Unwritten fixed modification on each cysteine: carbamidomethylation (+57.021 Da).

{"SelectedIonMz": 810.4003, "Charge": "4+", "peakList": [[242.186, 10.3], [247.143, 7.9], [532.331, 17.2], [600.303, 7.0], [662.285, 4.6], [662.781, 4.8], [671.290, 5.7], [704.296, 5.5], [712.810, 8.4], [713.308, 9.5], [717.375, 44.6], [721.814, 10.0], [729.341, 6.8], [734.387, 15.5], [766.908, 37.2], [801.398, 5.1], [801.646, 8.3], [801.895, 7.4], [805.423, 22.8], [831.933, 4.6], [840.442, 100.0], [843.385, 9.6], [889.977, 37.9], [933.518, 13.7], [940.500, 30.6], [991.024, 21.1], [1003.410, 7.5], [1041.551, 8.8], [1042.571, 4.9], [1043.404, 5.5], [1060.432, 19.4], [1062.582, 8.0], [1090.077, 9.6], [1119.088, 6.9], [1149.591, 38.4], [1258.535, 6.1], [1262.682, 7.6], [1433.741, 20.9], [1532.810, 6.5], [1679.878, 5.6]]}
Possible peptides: {"LKENDENCGPTTTVFVGNISEKASDMLIR": 0.99}
Modified residues: only the fixed ones | Molecular formula: C136H224N38O49S2 | Calculated mass: 3237.5646 Da | Explained intensity: 88% | Backbone bonds with an ion: 19 of 28 | Protein match: RNA-binding protein 25 (Rbm25, B2RY56) | Position in protein: 76-104 | Measured neutral mass: 3237.572 Da
Assigned peaks: 840.442 y15²⁺; 717.375 y13²⁺; 1149.591 y10; 889.977 y16²⁺; 766.908 y14²⁺; 940.500 y17²⁺; 805.423 y7; 991.024 y18²⁺; 1433.741 y13; 1060.432 b9; 532.331 y4; 734.387 y6; 933.518 y8; 242.186 b2; 721.814 b13-H2O²⁺; 1090.077 y20²⁺; 843.385 b7; 1041.551 y19²⁺; 247.143 internal VF; 1262.682 y11; 1003.410 b8; 600.303 b5; 729.341 b6; 1532.810 y14; 1258.535 b11; 671.290 b12-H2O²⁺; 1679.878 y15; 1043.404 b9-NH3; 831.933 y15-NH3²⁺

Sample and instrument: Sample from Mus musculus. Sample conditions: strain: E14TG2a embryonic stem cells; material: nuclear extract; genotype: 3xHA-E2F6 expressing; treatment: anti-HA immunoprecipitation. Measurements were performed with Q Exactive Plus as the instrument.